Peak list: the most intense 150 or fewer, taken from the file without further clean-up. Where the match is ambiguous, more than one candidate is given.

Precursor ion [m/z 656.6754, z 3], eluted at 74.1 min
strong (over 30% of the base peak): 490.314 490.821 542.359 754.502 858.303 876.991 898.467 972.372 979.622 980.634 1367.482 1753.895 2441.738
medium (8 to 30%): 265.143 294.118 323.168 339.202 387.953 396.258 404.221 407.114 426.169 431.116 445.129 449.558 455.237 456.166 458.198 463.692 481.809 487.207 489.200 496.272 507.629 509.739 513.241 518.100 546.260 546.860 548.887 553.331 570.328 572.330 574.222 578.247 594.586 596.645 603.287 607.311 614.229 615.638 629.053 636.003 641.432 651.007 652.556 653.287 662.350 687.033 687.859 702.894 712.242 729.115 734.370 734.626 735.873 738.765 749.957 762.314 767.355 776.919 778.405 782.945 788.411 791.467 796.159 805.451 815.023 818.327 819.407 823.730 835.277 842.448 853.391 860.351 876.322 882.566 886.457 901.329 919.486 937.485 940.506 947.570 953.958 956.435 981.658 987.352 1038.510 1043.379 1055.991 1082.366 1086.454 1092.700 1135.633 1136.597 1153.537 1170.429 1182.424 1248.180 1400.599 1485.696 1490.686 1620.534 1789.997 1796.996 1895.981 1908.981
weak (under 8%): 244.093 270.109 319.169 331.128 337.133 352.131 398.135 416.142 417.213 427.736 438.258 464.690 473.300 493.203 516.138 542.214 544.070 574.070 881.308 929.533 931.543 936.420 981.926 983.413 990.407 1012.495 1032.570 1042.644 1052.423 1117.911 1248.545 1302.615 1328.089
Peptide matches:
1) ATNESEDEIPQLVPIGKK: 0.90
PTMs: none
Formula: C85H142N22O31
Precursor mass error: -8.5 ppm
Intensity explained: 27%
Cleavages seen: 8 of 17
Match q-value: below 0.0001
Protein match: Ribosomal L1 domain-containing protein 1 (RSL1D1, O76021)
Organism: Homo sapiens
Neutral mass: 1967.004 Da
Fragment assignments:
mz,ion
270.11,b3-NH3
339.20,int IPQ
396.26,int PIGK
481.81,y9-NH3²⁺
490.31,y9²⁺
542.36,y5
546.86,y10²⁺
614.23,b6-H2O
641.43,y6
651.01,parent-NH3³⁺
754.50,y7
776.92,y14²⁺
858.30,b8-H2O
876.32,b8
882.57,y8
898.47,y16²⁺
972.37,b9-NH3
979.62,y9
980.63,y9+i
1086.45,b10
1092.70,y10

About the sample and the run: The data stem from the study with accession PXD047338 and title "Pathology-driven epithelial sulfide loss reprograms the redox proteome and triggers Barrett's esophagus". The sample is from Homo sapiens. The sample was digested using trypsin. Instrument = timsTOF Pro 2.